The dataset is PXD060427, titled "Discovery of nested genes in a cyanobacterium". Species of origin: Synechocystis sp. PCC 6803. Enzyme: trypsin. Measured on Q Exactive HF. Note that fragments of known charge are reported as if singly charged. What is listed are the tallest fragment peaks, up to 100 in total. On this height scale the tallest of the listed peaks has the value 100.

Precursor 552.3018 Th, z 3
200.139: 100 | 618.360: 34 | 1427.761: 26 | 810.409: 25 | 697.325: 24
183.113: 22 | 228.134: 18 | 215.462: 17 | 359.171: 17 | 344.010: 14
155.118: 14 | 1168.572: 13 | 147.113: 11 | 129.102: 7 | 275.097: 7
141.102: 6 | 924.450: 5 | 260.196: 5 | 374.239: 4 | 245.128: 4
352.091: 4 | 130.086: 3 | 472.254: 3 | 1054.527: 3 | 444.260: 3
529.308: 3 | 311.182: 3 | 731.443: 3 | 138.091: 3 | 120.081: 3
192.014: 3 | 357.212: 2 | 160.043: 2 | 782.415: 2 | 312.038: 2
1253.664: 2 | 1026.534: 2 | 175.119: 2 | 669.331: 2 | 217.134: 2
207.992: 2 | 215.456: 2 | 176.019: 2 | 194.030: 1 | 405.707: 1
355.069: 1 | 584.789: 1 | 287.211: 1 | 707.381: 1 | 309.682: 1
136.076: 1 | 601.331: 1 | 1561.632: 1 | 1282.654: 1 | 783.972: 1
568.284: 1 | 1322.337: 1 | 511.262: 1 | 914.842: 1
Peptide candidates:
1. NLPGREAGELPFNIK | 0.90
Formula: C74H119N21O22
Mass error: -0.2 ppm
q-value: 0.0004
Species: Synechocystis sp.
Neutral mass: 1653.884 Da
Interpreted peaks: y1 +K = 147.113; y2 +I = 260.196; y3 +N = 374.239; y5 +PF = 618.360; y5^2 = 309.682; y6 +L = 731.443; y13 = 1427.761; b2 +NL = 228.134; b9 = 924.450; y1-H2O = 129.102; y1-NH3 = 130.086; y3-NH3 = 357.212; y5-NH3 = 601.331; a2 = 200.139; int PF-CO = 217.134; int PF = 245.128; int PGR = 311.182; int PFN = 359.171; int LPFN = 472.254; int PGREA = 511.262; int PGREAG = 568.284; Imm-F = 120.081